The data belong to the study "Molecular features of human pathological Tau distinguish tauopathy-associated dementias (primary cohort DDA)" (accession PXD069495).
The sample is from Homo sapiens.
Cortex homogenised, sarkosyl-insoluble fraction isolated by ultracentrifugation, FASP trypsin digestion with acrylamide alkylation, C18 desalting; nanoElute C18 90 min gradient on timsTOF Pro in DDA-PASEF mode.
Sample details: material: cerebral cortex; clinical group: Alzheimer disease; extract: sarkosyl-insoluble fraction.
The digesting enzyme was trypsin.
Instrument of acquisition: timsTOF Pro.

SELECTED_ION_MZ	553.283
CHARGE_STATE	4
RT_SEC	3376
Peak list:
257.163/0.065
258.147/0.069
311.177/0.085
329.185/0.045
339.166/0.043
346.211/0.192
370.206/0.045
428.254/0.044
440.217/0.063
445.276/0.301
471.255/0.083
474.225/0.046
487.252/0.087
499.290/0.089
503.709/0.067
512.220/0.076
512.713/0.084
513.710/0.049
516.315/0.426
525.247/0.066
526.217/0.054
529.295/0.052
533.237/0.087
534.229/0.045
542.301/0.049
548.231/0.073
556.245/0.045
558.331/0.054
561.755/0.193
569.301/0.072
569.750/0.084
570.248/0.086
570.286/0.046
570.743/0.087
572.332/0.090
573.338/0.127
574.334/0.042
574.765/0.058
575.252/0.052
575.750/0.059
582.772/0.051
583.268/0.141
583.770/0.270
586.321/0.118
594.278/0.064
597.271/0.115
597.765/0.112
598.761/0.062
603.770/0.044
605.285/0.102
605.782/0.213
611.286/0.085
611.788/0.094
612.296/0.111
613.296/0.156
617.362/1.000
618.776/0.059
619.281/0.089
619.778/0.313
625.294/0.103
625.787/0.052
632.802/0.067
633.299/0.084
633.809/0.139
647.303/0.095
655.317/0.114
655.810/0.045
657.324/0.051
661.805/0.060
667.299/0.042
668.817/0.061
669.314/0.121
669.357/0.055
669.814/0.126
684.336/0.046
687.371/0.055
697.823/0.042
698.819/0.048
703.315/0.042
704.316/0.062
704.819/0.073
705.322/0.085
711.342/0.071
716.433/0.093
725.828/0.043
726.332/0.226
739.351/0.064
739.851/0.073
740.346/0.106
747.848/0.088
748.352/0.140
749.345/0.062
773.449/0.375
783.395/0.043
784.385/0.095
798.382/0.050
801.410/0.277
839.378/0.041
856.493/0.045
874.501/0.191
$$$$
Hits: unknown
Neutral mass: 2209.103 Da